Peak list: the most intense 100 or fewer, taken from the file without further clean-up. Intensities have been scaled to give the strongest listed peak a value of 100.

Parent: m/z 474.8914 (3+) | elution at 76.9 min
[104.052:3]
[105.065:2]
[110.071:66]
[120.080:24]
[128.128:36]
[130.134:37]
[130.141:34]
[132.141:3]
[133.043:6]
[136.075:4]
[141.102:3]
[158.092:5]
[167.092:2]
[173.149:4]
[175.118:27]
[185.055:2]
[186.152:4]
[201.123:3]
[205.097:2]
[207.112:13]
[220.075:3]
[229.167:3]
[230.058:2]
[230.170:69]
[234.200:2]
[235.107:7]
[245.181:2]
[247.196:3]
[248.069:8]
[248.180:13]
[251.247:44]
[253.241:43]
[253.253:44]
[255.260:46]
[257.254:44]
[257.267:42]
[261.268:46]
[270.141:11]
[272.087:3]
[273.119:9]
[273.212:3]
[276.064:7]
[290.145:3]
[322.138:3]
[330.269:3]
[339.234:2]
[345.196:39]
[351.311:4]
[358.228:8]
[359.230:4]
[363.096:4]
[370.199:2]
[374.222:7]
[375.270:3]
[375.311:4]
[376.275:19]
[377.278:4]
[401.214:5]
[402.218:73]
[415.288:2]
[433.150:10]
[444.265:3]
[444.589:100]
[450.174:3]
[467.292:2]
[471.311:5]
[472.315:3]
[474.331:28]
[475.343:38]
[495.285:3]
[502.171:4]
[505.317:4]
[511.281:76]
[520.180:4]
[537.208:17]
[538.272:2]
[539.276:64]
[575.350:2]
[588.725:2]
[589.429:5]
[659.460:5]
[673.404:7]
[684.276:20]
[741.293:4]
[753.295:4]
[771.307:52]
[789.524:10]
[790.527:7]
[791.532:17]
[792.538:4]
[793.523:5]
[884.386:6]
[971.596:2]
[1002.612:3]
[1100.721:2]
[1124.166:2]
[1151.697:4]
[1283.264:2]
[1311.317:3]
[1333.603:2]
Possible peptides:
  (tmt)-N(deam)GHISFSC(cam)DR [high]
Mods: a TMT 6/10/11-plex tag on the N-terminus, deamidation on N1 and carbamidomethylation on C8 | Chemical formula: C56[13C]4H92N17[15N]O20S | Share of listed intensity explained: 52% | Cleavages seen: 9 of 9
Peak labels: a3 = 511.28, b2 = 402.22, intact tag = 230.17, imm H = 110.07, b3 = 539.28, y6 = 771.31, b1 = 345.20, reporter ion = 130.13, reporter ion = 128.13, reporter ion = 130.14, y1 = 175.12, imm F = 120.08, y5 = 684.28, y4 = 537.21, internal-SF-CO = 207.11, b3^2+ = 270.14, y3-NH3 = 433.15, y2-NH3 = 273.12, internal-SC(cam) = 248.07, internal-SF = 235.11, a2 = 374.22, internal-C(cam)D = 276.06, imm C(cam) = 133.04, y7 = 884.39, y1-NH3 = 158.09, y4-NH3 = 520.18, internal-SC(cam)D = 363.10, y6-H2O = 753.30, internal-SC(cam)-CO = 220.08, y2 = 290.15, internal-IS = 201.12, y3 = 450.17, internal-SFS = 322.14, internal-SC(cam)-H2O = 230.06, b5^2+ = 370.20

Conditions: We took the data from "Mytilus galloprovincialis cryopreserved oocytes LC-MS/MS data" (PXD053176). Sample organism: Mytilus galloprovincialis. Sample conditions: material: oocytes; multiplexed conditions: seawater control, DMSO 1.5 M, ethylene glycol 1.5 M, each cryoprotectant with flash freezing or monitored slow freezing; fraction: 5. The peptides result from digestion with trypsin. The measurements were made on LTQ Orbitrap Elite.